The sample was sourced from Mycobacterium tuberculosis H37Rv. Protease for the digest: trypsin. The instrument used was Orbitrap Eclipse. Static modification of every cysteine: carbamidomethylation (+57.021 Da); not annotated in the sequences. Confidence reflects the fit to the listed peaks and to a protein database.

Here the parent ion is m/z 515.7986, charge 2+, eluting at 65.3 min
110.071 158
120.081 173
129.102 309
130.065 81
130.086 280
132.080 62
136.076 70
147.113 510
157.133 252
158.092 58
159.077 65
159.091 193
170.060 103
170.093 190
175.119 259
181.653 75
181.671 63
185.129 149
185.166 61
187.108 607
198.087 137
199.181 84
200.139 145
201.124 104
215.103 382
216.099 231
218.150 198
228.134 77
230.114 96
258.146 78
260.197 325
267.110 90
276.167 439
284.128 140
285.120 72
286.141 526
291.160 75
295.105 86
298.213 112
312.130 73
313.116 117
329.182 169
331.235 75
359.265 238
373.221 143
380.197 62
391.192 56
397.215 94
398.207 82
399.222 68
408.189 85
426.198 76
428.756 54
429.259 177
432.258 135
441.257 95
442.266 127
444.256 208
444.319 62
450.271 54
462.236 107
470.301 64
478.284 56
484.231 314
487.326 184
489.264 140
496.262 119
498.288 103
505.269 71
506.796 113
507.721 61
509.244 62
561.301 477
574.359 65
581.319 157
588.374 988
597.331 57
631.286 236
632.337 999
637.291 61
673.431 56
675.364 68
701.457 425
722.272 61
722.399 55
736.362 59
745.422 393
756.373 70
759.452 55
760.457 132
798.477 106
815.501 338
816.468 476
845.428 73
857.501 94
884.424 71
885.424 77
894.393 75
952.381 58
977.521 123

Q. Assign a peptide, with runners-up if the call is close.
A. GGTNLTQVLK
Match probability: 99%

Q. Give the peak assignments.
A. y(5) (588.37), y(1) (147.11), y(6) (701.46), y(7) (815.50), y(2) (260.20), y(1)-H2O (129.10), y(1)-NH3 (130.09), y(3) (359.27), b(3) (216.10), y(4) (487.33), TNL internal (329.18), b(3)-H2O (198.09), LTQV internal (442.27), b(4)-NH3 (313.12), parent-H2O(2+) (506.80), y(7)-NH3 (798.48), b(5)-NH3 (426.20), b(4)-H2O (312.13), y(4)-NH3 (470.30), y(9)-H2O(2+) (478.28)
Apparently also in the isolation window: DGLLGISGNGK (2+), giving b(3) (286.14), b(4) (399.22), y(5) (462.24), y(7) (632.34), y(8) (745.42)